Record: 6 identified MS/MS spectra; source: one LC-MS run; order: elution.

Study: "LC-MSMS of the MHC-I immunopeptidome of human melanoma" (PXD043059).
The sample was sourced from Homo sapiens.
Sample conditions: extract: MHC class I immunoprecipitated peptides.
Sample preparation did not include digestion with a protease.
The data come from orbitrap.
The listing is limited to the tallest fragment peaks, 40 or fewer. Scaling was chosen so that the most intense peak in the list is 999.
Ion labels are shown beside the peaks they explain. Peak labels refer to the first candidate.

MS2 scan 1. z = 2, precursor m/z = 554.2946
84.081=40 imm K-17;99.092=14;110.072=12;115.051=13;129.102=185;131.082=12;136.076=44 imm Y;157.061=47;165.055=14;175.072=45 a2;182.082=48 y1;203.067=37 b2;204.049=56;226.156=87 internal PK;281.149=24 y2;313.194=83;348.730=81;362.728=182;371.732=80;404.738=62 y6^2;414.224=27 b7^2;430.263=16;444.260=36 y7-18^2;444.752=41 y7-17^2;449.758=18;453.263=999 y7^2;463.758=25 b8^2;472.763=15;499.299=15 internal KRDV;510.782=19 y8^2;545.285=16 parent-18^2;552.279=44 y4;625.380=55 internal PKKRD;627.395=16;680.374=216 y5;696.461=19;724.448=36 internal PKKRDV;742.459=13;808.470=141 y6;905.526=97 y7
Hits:
1) SDPKKRDVY, probability 0.99
Mods: none
Calculated mass: 1106.5720 Da
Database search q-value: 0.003
Species: Homo sapiens
Order not fixed by the main ion series: R6-D7

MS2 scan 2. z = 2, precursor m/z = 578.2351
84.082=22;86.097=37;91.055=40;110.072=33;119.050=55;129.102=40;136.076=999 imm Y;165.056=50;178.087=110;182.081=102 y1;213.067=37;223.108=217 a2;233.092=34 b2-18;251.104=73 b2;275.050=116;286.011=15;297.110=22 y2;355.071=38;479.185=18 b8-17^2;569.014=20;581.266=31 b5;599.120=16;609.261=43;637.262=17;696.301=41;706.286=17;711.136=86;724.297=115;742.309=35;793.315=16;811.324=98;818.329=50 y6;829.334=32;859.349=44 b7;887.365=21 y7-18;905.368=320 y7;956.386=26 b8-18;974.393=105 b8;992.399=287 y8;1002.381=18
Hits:
1) YSSSRYDDY, probability 0.99
Mods: none
Calculated mass: 1154.4516 Da
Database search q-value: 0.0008
Species: Homo sapiens
Order not fixed by the main ion series: S4-R5, Y6-D7

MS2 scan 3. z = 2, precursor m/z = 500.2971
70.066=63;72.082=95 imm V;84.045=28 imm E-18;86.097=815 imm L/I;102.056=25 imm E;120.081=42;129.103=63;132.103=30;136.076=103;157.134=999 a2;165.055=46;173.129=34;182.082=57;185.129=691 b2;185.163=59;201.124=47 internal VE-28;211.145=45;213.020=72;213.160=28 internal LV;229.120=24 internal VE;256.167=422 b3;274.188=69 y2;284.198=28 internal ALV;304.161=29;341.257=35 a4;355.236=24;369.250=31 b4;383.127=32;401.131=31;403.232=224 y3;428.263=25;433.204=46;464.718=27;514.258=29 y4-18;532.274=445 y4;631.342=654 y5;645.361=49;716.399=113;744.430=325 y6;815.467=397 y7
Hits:
1) ALALVEERV, probability 0.99
Mods: none
Calculated mass: 998.5760 Da
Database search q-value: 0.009
Species: Homo sapiens
Order not fixed by the main ion series: A1-L2, R8-V9

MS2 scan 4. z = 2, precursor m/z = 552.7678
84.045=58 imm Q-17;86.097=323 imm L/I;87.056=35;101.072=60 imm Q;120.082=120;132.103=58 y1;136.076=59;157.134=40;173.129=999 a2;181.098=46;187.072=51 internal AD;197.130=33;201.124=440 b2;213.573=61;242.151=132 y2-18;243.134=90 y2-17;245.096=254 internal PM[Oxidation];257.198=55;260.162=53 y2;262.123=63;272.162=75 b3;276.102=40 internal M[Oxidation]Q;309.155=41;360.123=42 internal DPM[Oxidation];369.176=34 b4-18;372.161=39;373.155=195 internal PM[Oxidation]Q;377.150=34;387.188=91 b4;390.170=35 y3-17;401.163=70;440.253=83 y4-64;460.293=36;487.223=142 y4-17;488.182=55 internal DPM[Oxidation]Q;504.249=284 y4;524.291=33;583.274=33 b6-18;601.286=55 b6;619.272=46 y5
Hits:
1) SLADVDPM[Oxidation]QL, probability 0.99
Mods: oxidation on M8
Calculated mass: 1103.5169 Da
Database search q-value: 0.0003
Species: Homo sapiens
Order not fixed by the main ion series: S1-L2, P7-M8

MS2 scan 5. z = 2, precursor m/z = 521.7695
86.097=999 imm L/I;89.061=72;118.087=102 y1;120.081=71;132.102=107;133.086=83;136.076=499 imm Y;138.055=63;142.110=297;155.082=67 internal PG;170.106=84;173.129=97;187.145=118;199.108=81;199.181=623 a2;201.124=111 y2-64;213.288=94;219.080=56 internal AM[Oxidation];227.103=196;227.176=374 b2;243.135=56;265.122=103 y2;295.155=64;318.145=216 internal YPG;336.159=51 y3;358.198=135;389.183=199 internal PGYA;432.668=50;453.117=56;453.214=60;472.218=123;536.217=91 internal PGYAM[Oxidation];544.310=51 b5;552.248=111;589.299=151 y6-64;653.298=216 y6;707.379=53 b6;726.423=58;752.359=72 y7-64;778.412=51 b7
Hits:
1) LLYPGYAM[Oxidation]V, probability 0.99
Mods: oxidation on M8
Calculated mass: 1041.5205 Da
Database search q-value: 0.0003
Species: Homo sapiens
Order not fixed by the main ion series: P4-G5

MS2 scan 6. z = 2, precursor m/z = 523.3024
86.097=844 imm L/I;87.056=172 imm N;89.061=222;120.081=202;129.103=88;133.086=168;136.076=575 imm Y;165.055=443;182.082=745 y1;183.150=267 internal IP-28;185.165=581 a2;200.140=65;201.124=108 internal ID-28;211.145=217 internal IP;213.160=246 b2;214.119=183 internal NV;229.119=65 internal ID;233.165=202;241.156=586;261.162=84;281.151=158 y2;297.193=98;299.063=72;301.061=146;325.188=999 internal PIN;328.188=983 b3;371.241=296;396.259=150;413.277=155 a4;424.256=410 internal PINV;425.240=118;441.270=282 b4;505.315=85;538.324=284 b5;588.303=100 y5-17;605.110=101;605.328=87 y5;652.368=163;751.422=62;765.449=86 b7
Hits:
1) VIDIPINVY, probability 0.99
Mods: none
Calculated mass: 1044.5855 Da
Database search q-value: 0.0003
Species: Homo sapiens
Order not fixed by the main ion series: V1-I2, I6-N7